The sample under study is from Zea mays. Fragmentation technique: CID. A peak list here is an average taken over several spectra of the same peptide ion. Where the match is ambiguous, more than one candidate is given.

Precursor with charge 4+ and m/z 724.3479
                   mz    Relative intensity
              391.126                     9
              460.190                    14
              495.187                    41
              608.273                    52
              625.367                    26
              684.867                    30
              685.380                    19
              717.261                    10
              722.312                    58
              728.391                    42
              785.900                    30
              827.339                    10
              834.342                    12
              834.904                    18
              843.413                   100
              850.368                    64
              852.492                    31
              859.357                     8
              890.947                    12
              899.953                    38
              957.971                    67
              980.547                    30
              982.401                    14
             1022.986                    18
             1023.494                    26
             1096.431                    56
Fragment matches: 625.367 is y5; 852.492 is y7; 980.547 is y8; 684.867 is y12++; 728.391 is y13++; 785.900 is y14++; 843.413 is y15++; 899.953 is y16++; 1022.986 is y18++; 495.187 is b4; 608.273 is b5; 722.312 is b6; 850.368 is b7; 1096.431 is b9; 834.904 is y15-NH3++; 890.947 is y16-H2O++; 685.380 is y12++ isotope; 1023.494 is y18++ isotope
Potential peptides:
1. NHNEINQMDIDDSSTSLQNITHVIR	99%
Modified residues: none; Elemental formula: C118H192N38O45S; Calculated monoisotopic mass: 2893.3624 Da; Bonds covered: 12 of 24; Residues whose order the peaks leave open: N1-E4, M8-D9, S14-L17, N19-I20, T21-R25